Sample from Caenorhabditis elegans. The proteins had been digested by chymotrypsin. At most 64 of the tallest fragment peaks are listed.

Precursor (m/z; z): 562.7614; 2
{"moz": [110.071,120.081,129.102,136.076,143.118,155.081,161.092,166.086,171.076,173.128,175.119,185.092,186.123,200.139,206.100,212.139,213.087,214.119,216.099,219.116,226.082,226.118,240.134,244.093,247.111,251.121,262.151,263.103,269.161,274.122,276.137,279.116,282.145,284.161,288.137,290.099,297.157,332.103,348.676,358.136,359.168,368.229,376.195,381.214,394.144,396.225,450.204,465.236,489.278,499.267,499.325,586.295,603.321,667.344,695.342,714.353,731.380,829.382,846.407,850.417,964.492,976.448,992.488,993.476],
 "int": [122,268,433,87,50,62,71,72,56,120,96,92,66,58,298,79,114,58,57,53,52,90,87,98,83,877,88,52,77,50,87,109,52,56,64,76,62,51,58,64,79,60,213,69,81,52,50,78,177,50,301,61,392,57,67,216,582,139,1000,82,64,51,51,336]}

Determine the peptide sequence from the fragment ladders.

A neutral mass of 1123.508 Da follows from the precursor at m/z 562.7614 with charge 2+.

For the y series, read from the C-terminus and start from water plus a proton (19.018):
y1 175.119: +156.101 = R
y2 262.151: +87.032 = S
y3 376.195: +114.044 = N
y4 489.278: +113.083 = L/I
y5 603.321: +114.043 = N
y6 731.380: +128.059 = Q
y7 846.407: +115.027 = D
y8 993.476: +147.069 = F
Whole peptide (MH+) minus the last y ion: 131.04 = M

From a start of one proton (1.007), the b ions read from the N-terminal end:
b2 279.116: +278.109 = a gap that fits D + Y, or F + M (order open)
b3 394.144: +115.028 = D

Match = MFDQNLNSR, mass (calc.) = 1123.508 Da. Note that the steps do not separate L from I.

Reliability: 99%
Peak identities: y1 at 175.119 | y2 at 262.151 | y3 at 376.195 | y4 at 489.278 | y5 at 603.321 | y6 at 731.380 | y7 at 846.407 | y8 at 993.476 | b2 at 279.116 | b3 at 394.144 | y3-17 at 359.168 | y5-17 at 586.295 | y6-17 at 714.353 | y7-17 at 829.382 | y8-17 at 976.448 | a2 at 251.121 | internal-DQ-28 at 216.099 | internal-DQ at 244.093 | internal-FD at 263.103 | internal-DQN at 358.136 | imm(F) at 120.081